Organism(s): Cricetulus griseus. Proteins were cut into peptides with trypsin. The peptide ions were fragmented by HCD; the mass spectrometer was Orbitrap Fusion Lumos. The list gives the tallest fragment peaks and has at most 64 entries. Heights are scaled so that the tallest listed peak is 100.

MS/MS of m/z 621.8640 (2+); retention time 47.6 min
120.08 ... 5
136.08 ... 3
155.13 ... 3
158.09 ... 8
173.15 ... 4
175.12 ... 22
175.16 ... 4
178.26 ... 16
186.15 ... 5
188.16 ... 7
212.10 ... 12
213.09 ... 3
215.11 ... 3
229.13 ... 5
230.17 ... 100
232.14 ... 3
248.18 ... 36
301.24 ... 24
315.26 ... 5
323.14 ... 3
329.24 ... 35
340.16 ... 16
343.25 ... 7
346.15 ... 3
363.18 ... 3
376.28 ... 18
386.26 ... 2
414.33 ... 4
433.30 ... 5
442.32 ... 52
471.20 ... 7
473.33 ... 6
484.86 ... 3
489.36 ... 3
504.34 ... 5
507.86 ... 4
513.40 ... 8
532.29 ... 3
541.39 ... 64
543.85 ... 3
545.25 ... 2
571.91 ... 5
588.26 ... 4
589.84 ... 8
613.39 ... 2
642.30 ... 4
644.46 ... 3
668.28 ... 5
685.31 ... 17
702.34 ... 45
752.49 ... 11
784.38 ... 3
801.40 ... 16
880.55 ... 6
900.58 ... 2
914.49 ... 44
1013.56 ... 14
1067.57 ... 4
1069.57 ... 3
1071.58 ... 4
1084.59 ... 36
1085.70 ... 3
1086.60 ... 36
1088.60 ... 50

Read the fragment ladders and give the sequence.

For the precursor at m/z 621.8640 in charge state 2+, the neutral mass is 1241.713 Da.

The y series goes from the C-terminus, and its starting value is water plus a proton (19.018):
y1 175.12: +156.10 = R
y2 232.14: +57.02 = G
y3 363.18: +131.04 = M
y 702.34: +339.16 = a gap, left open
y 801.40: +99.06 = V
y 914.49: +113.09 = L/I
Between the last y ion and the whole peptide (MH+): 328.23 = V with the terminal +229.16

The b ions, taken from the N-terminus, build up from a proton (1.007):
b1 329.24: +328.23 = V with the terminal +229.16
b2 442.32: +113.08 = L/I
b3 541.39: +99.07 = V
b5 752.49: +211.10 = a mass that would fit N + P
b6 880.55: +128.06 = Q
Remainder from the last b ion to MH+ minus water: 344.16 = a gap, left open

Combined: [+229.1629]-VLV(211.10 Da)QMGR. These steps give only the mass of each gap. I and L are not distinguished.

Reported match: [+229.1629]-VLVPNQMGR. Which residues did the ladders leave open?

PN accounts for the 211.10 gap (calc. 211.096).
Peptide mass: 1241.712 Da (calculated).

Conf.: 0.99
Ions assigned: 158.09 y1-17; 175.12 y1; 212.10 internal PN; 215.11 y2-17; 230.17 whole tag; 232.14 y2; 301.24 a1; 329.24 b1; 340.16 internal PNQ; 346.15 y3-17; 363.18 y3; 414.33 a2; 442.32 b2; 471.20 internal PNQM; 513.40 a3; 541.39 b3; 588.26 y5-17; 685.31 y6-17; 702.34 y6; 752.49 b5; 784.38 y7-17; 801.40 y7; 880.55 b6; 914.49 y8